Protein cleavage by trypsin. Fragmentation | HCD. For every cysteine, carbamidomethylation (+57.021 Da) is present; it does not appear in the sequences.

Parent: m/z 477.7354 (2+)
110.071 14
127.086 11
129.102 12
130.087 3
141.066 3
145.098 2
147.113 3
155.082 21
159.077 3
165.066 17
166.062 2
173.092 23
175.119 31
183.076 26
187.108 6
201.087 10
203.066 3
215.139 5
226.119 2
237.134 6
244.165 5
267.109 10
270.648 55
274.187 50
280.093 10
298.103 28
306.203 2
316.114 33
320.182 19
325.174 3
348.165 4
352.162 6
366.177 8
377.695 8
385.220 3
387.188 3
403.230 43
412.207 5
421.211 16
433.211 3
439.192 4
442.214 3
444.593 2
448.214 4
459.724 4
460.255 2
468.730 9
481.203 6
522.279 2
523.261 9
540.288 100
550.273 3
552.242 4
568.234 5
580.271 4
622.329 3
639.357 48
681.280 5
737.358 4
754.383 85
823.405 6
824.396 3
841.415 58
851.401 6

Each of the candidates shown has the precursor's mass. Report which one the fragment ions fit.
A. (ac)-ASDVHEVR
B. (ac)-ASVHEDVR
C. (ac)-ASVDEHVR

Best fit: A

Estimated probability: 99%
Interpreted peaks:
* 110.07 = imm. H
* 173.09 = a(2)
* 175.12 = y(1)
* 183.08 = b(2)-H2O
* 201.09 = b(2)
* 203.07 = internal SD
* 237.13 = internal VH
* 267.11 = internal HE
* 270.65 = y(4) 2+
* 274.19 = y(2)
* 298.10 = b(3)-H2O
* 316.11 = b(3)
* 320.18 = y(5) 2+
* 348.17 = internal VHE-H2O
* 352.16 = internal DVH
* 366.18 = internal VHE
* 377.70 = y(6) 2+
* 385.22 = y(3)-H2O
* 403.23 = y(3)
* 412.21 = y(7)-H2O 2+
* 421.21 = y(7) 2+
* 439.19 = internal SDVH
* 468.73 = precursor-H2O 2+
* 481.20 = internal DVHE
* 522.28 = y(4)-H2O
* 523.26 = y(4)-NH3
* 540.29 = y(4)
* 552.24 = b(5)
* 622.33 = y(5)-NH3
* 639.36 = y(5)
* 681.28 = b(6)
* 737.36 = y(6)-NH3
* 754.38 = y(6)
* 823.41 = y(7)-H2O
* 824.40 = y(7)-NH3
* 841.42 = y(7)